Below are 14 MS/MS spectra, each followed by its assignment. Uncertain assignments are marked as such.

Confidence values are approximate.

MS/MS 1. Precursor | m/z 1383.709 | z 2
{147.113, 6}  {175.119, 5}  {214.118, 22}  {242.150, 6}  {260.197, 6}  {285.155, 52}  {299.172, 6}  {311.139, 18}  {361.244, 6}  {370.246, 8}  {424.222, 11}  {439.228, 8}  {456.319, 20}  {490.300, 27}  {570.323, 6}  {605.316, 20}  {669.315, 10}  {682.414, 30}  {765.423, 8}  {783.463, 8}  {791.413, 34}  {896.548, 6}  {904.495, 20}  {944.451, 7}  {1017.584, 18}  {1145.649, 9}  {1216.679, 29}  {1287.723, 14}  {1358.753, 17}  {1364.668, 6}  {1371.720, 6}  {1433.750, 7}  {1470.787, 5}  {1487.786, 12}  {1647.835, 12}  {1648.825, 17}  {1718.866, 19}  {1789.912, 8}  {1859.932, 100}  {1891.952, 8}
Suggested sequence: YFILQEQMLEVDC(cam)SILTPEPVLK at M+1 (85%)
Modified residues: carbamidomethylation on C13; Calculated mass: 2764.4067 Da; Bonds covered: 10 of 22; Measured neutral mass: 2765.403 Da (M+1 peak)
Explained peaks: 791.41 is y14-18^2 | 682.41 is y6 | 456.32 is y4 | 311.14 is b2 | 424.22 is b3 | 783.46 is y7 | 1371.72 is y12 | 260.20 is y2 | 147.11 is y1 | 896.55 is y8 | 1470.79 is y13

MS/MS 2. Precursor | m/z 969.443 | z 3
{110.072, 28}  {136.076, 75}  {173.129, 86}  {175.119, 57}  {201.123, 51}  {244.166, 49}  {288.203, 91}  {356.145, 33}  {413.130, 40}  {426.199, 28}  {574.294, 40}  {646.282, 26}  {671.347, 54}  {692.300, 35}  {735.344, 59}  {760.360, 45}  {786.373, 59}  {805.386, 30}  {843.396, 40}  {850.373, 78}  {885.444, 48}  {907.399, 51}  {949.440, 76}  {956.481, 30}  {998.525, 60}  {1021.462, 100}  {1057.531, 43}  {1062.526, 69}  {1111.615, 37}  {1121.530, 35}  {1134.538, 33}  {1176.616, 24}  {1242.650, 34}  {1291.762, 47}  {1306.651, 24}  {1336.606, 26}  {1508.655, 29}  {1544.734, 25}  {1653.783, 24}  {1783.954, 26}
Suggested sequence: REDYQLTDISDDGYLTLM(ox)ADNGDLR at M+1 (99%)
Modified residues: oxidation on M18; Calculated mass: 2904.3083 Da; Bonds covered: 12 of 24; Measured neutral mass: 2905.307 Da (M+1 peak)
Explained peaks: 1021.46 is b8 | 288.20 is y2 | 136.08 is Imm-Y | 175.12 is y1 | 907.40 is y8 | 760.36 is y7 | 1057.53 is y10-64 | 843.40 is y8-64 | 574.29 is y5 | 692.30 is b5 | 1121.53 is y10 | 1134.54 is b9 | 805.39 is b6 | 956.48 is y9-64 | 1508.66 is b13 | 1336.61 is b11

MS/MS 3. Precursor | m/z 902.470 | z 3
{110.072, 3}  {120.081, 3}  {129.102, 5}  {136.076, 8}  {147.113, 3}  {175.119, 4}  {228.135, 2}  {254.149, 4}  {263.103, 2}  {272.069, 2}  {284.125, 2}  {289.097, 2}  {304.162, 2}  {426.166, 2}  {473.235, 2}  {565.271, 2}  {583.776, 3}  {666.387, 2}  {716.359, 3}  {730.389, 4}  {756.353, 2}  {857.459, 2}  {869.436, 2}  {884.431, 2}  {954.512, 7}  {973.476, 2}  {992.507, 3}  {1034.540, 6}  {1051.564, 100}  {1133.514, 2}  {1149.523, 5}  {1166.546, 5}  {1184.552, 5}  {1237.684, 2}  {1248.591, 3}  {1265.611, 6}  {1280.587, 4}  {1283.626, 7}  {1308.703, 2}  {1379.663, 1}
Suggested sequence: KENTPDALNGGSVLASVPPNNAALAAGR at M+1 (90%)
Modified residues: none; Calculated mass: 2703.3940 Da; Bonds covered: 10 of 27; Measured neutral mass: 2704.388 Da (M+1 peak)
Explained peaks: 1051.56 is y11 | 1283.63 is b13 | 954.51 is y10 | 1265.61 is b13-18 | 1034.54 is y11-17 | 1166.55 is b12-18 | 1184.55 is b12 | 175.12 is y1 | 583.78 is b12-18^2 | 473.24 is b4 | 869.44 is b8 | 1308.70 is y14 | 228.14 is internal LN | 284.13 is internal PDA | 857.46 is y9 | 756.35 is b7 | 565.27 is internal PPNNAA

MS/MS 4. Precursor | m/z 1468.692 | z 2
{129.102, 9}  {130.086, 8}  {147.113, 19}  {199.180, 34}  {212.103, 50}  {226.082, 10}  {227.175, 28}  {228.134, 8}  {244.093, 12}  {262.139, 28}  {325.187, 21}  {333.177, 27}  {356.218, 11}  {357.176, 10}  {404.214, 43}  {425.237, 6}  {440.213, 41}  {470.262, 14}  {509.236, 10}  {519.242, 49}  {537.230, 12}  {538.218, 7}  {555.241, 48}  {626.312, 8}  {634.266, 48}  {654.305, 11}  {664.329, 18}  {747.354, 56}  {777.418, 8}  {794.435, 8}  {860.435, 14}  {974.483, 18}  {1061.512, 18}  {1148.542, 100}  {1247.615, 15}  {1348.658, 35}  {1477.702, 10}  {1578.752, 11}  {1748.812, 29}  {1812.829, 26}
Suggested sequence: LLENPNLDDVSM(ox)TETVSSNILDDAADK at M+1 (99%)
Modified residues: oxidation on M12; Calculated mass: 2934.3652 Da; Bonds covered: 20 of 26; Measured neutral mass: 2935.369 Da (M+1 peak)
Explained peaks: 1148.54 is y11 | 747.35 is y7 | 212.10 is internal NP | 519.24 is y5 | 634.27 is y6 | 555.24 is internal PNLDD | 404.21 is y4 | 440.21 is internal PNLD | 1348.66 is y13 | 199.18 is a2 | 1748.81 is y17-64 | 262.14 is y2 | 227.18 is b2 | 333.18 is y3 | 1812.83 is y17 | 325.19 is internal PNL | 147.11 is y1 | 664.33 is b6-17 | 1061.51 is y10 | 974.48 is y9 | 1247.62 is y12 | 860.44 is y8 | 470.26 is b4 | 244.09 is internal EN | 356.22 is b3 | 1578.75 is y15 | 654.31 is internal PNLDDV | 1477.70 is y14 | 226.08 is internal EN-18 | 357.18 is internal LEN | 129.10 is y1-18 | 777.42 is b7-17 | 130.09 is y1-17 | 228.13 is internal NL | 794.44 is b7

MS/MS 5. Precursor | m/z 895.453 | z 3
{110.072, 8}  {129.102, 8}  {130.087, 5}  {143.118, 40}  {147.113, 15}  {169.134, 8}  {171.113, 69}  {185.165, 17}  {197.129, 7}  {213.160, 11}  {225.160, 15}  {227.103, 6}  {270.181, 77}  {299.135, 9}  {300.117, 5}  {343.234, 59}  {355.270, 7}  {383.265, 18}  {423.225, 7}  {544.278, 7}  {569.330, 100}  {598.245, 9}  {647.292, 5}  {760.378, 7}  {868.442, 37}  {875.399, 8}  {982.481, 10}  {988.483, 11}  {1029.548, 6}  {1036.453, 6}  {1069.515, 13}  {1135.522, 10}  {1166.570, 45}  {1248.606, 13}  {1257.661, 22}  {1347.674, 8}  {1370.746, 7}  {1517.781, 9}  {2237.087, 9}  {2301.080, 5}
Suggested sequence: AVVIVDSAHHLDLM(ox)PSNPSDPEPVK at M+1 (99%)
Modified residues: oxidation on M14; Calculated mass: 2682.3323 Da; Bonds covered: 13 of 24; Measured neutral mass: 2683.337 Da (M+1 peak)
Explained peaks: 569.33 is y5 | 270.18 is b3 | 171.11 is b2 | 343.23 is y3 | 1166.57 is y11 | 143.12 is a2 | 868.44 is y8 | 1257.66 is b12 | 383.27 is b4 | 185.17 is internal VI-28 | 147.11 is y1 | 1248.61 is y23-17^2 | 1069.52 is y10 | 213.16 is internal VI | 982.48 is y9 | 2237.09 is y21-64 | 598.25 is internal PSNPSD | 299.14 is internal PSN | 1517.78 is b14 | 110.07 is Imm-H | 129.10 is y1-18 | 169.13 is internal PV-28 | 355.27 is a4 | 197.13 is internal PV | 1370.75 is b13 | 423.23 is internal PEPV | 227.10 is internal PE | 1029.55 is b10 | 2301.08 is y21 | 130.09 is y1-17 | 300.12 is internal PSD

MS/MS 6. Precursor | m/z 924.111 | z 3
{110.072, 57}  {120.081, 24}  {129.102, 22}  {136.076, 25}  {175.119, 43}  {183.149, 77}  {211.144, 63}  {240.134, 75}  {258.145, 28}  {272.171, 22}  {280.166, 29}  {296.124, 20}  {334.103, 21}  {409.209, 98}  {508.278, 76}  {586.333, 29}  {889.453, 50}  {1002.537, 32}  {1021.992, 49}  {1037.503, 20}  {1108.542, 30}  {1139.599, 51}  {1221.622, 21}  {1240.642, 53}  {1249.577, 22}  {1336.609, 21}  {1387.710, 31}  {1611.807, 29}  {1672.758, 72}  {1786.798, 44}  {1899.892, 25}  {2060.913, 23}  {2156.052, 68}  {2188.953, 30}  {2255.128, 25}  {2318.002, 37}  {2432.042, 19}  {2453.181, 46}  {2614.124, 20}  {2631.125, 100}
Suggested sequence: DPGSC(cam)RPDITHQSLLM(ox)LMDSPLNR at M+1 (25%) or DPGSC(cam)RPDITHQSLLMLM(ox)DSPLNR at M+1 (5%)
Measured neutral mass: 2769.311 Da (M+1 peak)
Explained peaks (best match): 110.07 is Imm-H | 175.12 is y1 | 1387.71 is y12-18 | 586.33 is y5

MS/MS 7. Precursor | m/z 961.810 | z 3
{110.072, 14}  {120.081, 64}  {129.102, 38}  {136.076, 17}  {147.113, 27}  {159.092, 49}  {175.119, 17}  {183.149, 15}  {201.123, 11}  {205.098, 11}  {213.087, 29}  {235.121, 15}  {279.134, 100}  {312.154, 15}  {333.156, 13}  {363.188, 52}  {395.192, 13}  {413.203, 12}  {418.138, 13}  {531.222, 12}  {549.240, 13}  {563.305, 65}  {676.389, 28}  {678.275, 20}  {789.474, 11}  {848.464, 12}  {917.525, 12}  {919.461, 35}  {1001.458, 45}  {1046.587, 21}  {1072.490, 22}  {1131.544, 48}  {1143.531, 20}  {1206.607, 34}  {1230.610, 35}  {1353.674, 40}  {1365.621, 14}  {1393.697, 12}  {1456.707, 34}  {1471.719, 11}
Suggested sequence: KLPHANEEPDVTSAWC(cam)EQLISISEK at M+2 (90%)
Modified residues: carbamidomethylation on C16; Calculated mass: 2880.3964 Da; Bonds covered: 10 of 24; Measured neutral mass: 2882.408 Da (M+2 peak)
Explained peaks: 563.31 is y5 | 363.19 is y3 | 159.09 is Imm-W | 1131.54 is b10 | 129.10 is y1-18 | 919.46 is b8 | 1230.61 is b11 | 1206.61 is y10 | 213.09 is internal PD | 676.39 is y6 | 147.11 is y1 | 312.15 is internal PDV | 235.12 is internal PH | 110.07 is Imm-H | 549.24 is internal PHANE | 418.14 is internal C(cam)EQ | 413.20 is internal PDVT | 531.22 is internal C(cam)EQL | 917.53 is y8 | 789.47 is y7 | 1471.72 is b14-18 | 201.12 is internal VT

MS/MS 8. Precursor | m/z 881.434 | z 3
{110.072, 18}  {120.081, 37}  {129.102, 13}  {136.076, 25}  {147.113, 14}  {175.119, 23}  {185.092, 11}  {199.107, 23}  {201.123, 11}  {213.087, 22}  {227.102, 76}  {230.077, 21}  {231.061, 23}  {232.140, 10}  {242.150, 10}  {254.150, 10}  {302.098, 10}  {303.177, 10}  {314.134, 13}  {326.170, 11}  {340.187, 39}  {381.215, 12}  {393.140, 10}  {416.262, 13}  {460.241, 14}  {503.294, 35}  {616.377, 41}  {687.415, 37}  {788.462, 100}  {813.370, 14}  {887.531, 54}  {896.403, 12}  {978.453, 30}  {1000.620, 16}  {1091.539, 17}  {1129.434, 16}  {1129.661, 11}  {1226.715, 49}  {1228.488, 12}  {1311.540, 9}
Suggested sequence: N(deam)DANPATHC(cam)FVTSPELVTALSLAGR (90%)
Modified residues: deamidation on N1 and carbamidomethylation on C9; Calculated mass: 2641.2806 Da; Bonds covered: 15 of 24; Measured neutral mass: 2641.280 Da
Explained peaks: 788.46 is y8 | 227.10 is internal PE | 887.53 is y9 | 1226.72 is y12 | 616.38 is y6 | 340.19 is internal PEL | 120.08 is Imm-F | 687.42 is y7 | 503.29 is y5 | 978.45 is b18^2 | 199.11 is internal PE-28 | 175.12 is y1 | 231.06 is b2 | 110.07 is Imm-H | 1129.43 is b10 | 1000.62 is y10 | 314.13 is internal SPE | 416.26 is y4 | 201.12 is internal VT | 185.09 is internal SP | 1129.66 is y11 | 242.15 is internal LAG | 232.14 is y2 | 302.10 is b3 | 303.18 is y3 | 1311.54 is b12-18

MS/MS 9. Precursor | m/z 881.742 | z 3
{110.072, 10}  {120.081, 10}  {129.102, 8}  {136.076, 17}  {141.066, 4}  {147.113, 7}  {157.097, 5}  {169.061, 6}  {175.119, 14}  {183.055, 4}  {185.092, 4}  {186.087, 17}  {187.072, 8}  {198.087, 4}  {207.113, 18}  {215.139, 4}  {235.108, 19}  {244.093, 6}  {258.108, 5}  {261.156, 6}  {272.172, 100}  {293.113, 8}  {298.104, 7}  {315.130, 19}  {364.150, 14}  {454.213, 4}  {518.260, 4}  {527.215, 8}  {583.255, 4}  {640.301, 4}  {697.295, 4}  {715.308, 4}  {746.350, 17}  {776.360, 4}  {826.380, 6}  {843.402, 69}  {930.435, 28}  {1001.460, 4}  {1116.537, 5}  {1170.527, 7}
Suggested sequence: AYEYINSALDAGEQSVSPPMQENK at M+2 (90%)
Modified residues: none; Calculated mass: 2640.2014 Da; Bonds covered: 11 of 23; Measured neutral mass: 2642.204 Da (M+2 peak)
Explained peaks: 843.40 is y7 | 930.44 is y8 | 315.13 is internal GEQ | 235.11 is b2 | 207.11 is a2 | 746.35 is y6 | 136.08 is Imm-Y | 364.15 is b3 | 129.10 is y1-18 | 293.11 is internal YE | 187.07 is internal DA | 527.22 is b4 | 147.11 is y1 | 244.09 is internal EN | 826.38 is y7-17 | 261.16 is y2 | 258.11 is internal EQ | 157.10 is internal SP-28 | 1116.54 is y10 | 185.09 is internal SP | 583.26 is internal PPMQE | 640.30 is b5 | 518.26 is y4 | 454.21 is internal PPMQ | 1001.46 is y19^2 | 697.30 is internal PPMQEN

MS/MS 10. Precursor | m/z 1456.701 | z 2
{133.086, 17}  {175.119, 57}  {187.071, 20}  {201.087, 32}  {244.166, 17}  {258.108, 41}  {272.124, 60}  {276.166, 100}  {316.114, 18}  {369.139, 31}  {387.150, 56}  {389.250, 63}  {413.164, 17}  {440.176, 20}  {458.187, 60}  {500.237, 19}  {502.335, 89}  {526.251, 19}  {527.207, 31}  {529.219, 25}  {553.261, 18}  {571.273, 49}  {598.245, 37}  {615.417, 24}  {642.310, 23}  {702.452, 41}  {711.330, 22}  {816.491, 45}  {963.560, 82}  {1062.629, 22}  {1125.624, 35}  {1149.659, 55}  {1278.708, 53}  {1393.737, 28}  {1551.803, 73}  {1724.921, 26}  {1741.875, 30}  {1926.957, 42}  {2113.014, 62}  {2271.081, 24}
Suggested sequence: ADAEALASAGEGQW(kyn)GTDESVFNSILITR (90%)
Modified residues: oxidation to kynurenine on W14; Calculated mass: 2911.3836 Da; Bonds covered: 22 of 27; Measured neutral mass: 2911.387 Da
Explained peaks: 276.17 is y2 | 502.34 is y4 | 963.56 is y8 | 1551.80 is y14 | 389.25 is y3 | 2113.01 is y19 | 272.12 is internal AEA | 458.19 is b5 | 175.12 is y1 | 387.15 is b4 | 1149.66 is y10 | 1278.71 is y11 | 571.27 is b6 | 816.49 is y7 | 1926.96 is y17 | 702.45 is y6 | 258.11 is b3 | 201.09 is internal AE | 369.14 is b4-18 | 1741.88 is y15 | 1393.74 is y12 | 615.42 is y5 | 2271.08 is y21 | 642.31 is b7 | 711.33 is b8-18 | 1062.63 is y9 | 187.07 is b2 | 440.18 is b5-18 | 316.11 is internal DAE | 553.26 is b6-18

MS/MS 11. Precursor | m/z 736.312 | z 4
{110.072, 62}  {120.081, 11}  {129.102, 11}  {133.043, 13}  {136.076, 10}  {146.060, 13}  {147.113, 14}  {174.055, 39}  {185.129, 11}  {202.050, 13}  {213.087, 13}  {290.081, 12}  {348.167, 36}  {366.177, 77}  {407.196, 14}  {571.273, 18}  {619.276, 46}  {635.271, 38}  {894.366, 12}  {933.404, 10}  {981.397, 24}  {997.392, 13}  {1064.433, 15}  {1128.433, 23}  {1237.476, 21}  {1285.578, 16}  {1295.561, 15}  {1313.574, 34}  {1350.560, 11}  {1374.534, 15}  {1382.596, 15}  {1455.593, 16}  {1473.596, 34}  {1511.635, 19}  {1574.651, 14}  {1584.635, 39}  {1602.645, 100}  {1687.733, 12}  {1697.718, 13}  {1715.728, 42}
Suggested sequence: EVHPGLYHC(cam)GYC(cam)ELVM(ox)SGW(diox)PDMEK (40%)
Measured neutral mass: 2941.219 Da
Explained peaks: 1602.65 is b13 | 366.18 is b3 | 110.07 is Imm-H | 619.28 is y5 | 1715.73 is b14 | 1584.64 is b13-18 | 348.17 is b3-18 | 1313.57 is b11 | 1473.60 is b12 | 981.40 is y8 | 1128.43 is y9 | 1455.59 is b12-18 | 1285.58 is a11 | 1295.56 is b11-18 | 1064.43 is y9-64 | 1574.65 is a13 | 147.11 is y1 | 407.20 is y3 | 213.09 is internal PD | 1697.72 is b14-18 | 133.04 is Imm-C(cam) | 1687.73 is a14 | 290.08 is internal C(cam)E | 894.37 is y7 | 129.10 is y1-18 | 136.08 is Imm-Y

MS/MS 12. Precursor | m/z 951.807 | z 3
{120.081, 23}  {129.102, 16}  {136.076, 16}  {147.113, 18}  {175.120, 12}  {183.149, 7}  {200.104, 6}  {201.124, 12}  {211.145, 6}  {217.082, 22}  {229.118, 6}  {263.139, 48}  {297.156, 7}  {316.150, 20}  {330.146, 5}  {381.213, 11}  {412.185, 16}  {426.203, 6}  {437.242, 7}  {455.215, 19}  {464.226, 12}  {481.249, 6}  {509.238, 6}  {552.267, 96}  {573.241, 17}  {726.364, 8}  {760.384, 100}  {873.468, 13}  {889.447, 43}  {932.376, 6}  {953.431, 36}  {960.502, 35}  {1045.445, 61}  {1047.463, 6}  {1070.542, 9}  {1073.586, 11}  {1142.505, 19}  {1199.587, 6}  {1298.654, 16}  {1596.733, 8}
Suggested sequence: VN(deam)GEMGLDDLPPIEDLAISLPAQDTTK (80%)
Measured neutral mass: 2852.399 Da
Explained peaks: 760.38 is y7 | 552.27 is internal PPIED | 1045.45 is b10 | 960.50 is y9 | 455.22 is internal PIED | 1142.51 is b11 | 147.11 is y1 | 412.19 is internal PAQD | 129.10 is y1-18 | 873.47 is y8 | 1073.59 is y10 | 437.24 is y8^2 | 297.16 is internal PAQ | 932.38 is b9

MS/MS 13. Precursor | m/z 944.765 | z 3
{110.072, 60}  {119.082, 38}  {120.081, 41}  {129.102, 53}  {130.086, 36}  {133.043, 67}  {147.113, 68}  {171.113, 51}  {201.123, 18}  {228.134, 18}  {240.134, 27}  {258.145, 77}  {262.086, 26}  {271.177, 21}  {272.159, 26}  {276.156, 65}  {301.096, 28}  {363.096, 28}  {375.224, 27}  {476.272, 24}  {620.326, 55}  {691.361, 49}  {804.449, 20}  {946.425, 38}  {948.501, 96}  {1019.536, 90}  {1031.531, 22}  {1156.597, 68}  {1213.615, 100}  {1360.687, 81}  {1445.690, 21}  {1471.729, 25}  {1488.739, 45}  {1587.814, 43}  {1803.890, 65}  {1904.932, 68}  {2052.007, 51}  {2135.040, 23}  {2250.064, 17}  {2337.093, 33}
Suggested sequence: IGTC(cam)SDM(ox)FTSEVQFGHAGSLAGSTVEK (99%)
Modified residues: carbamidomethylation on C4 and oxidation on M7; Calculated mass: 2831.2742 Da; Bonds covered: 19 of 26; Measured neutral mass: 2831.273 Da
Explained peaks: 1213.62 is y13 | 948.50 is y10 | 1019.54 is y11 | 1360.69 is y14 | 258.15 is y2-18 | 1156.60 is y12 | 147.11 is y1 | 1904.93 is y19 | 133.04 is Imm-C(cam) | 276.16 is y2 | 1803.89 is y18 | 110.07 is Imm-H | 620.33 is y6 | 129.10 is y1-18 | 171.11 is b2 | 2052.01 is y20 | 691.36 is y7 | 1488.74 is y15 | 1587.81 is y16 | 120.08 is Imm-F | 130.09 is y1-17 | 2337.09 is y23-64 | 363.10 is internal C(cam)SD | 375.22 is y3 | 262.09 is internal TC(cam) | 272.16 is b3 | 1471.73 is y15-17 | 476.27 is y4 | 2135.04 is y21-64 | 804.45 is y8 | 201.12 is internal SL | 228.13 is internal VQ | 2250.06 is y22-64

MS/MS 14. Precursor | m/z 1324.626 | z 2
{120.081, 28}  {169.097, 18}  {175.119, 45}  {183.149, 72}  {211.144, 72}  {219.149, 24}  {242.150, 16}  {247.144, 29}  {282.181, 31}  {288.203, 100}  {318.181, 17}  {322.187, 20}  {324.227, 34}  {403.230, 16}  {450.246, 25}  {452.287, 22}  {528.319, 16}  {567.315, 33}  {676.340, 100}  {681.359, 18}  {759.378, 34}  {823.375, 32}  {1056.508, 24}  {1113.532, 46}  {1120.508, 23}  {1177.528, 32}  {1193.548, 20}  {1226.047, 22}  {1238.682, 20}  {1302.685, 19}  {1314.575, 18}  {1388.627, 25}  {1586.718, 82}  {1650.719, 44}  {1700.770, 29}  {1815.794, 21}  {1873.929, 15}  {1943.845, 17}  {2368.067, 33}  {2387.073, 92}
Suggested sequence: FVAPIIQDNPTGW(diox)GPAEM(ox)PEQFR (85%)
Modified residues: dioxidation on W13 and oxidation on M18; Calculated mass: 2647.2377 Da; Bonds covered: 11 of 22; Measured neutral mass: 2647.237 Da
Explained peaks: 676.34 is y5 | 1586.72 is y14-64 | 1113.53 is y10-64 | 175.12 is y1 | 1650.72 is y14 | 759.38 is y6-64 | 324.23 is internal PII | 567.32 is internal PIIQD | 1177.53 is y10 | 823.38 is y6 | 282.18 is internal API | 247.14 is b2 | 1700.77 is y15-64 | 120.08 is Imm-F | 450.25 is y3 | 1388.63 is y12-64 | 1056.51 is y9-64 | 219.15 is a2 | 1120.51 is y9 | 452.29 is internal PIIQ | 1815.79 is y16-64 | 322.19 is y2 | 681.36 is internal PIIQDN | 318.18 is b3 | 1943.85 is y17-64 | 528.32 is b5

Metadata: Species listed for the study: Spodoptera frugiperda and Trichoplusia ni. The peptides come from proteins digested with trypsin. Multiply charged fragments may be listed at their singly charged m/z, since the data were charge-deconvoluted.